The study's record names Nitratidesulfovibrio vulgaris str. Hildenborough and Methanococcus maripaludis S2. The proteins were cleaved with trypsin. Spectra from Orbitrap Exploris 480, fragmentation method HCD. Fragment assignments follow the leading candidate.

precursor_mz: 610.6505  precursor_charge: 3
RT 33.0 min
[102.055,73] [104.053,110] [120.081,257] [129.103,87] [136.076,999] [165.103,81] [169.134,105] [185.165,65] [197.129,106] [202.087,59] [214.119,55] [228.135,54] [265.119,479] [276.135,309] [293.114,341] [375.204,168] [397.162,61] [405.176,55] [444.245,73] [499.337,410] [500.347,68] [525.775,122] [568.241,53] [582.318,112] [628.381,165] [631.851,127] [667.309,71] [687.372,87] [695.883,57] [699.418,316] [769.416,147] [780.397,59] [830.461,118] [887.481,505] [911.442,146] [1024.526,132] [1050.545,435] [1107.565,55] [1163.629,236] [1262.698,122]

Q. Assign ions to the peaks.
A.
136.076,imm(Y)
887.481,y8
265.119,a2
1050.545,y9
499.337,y4
293.114,b2
699.418,y6
276.135,int(FQ)
120.081,imm(F)
1163.629,y10
375.204,int(FQV)
628.381,y5
769.416,y13^2+
631.851,y11^2+
1262.698,y11
525.775,y9^2+
830.461,y7
582.318,y10^2+
104.053,imm(M)
197.129,int(PV)
169.134,int(PV-28)
129.103,y1-18
687.372,y12-17^2+
444.245,y8^2+
102.055,imm(E)
667.309,b5
780.397,b6
695.883,y12^2+
405.176,int(EFQ)
228.135,int(QV)
568.241,b4

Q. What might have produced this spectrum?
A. YEFQVLYGMAEPVRK (near certain)

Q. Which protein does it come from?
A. L-glutamate gamma-semialdehyde dehydrogenase (putA, Q725V6, Nitratidesulfovibrio vulgaris), residues 383 to 397.

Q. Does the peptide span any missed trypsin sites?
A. The enzyme failed to cut after R14, giving a count of 1.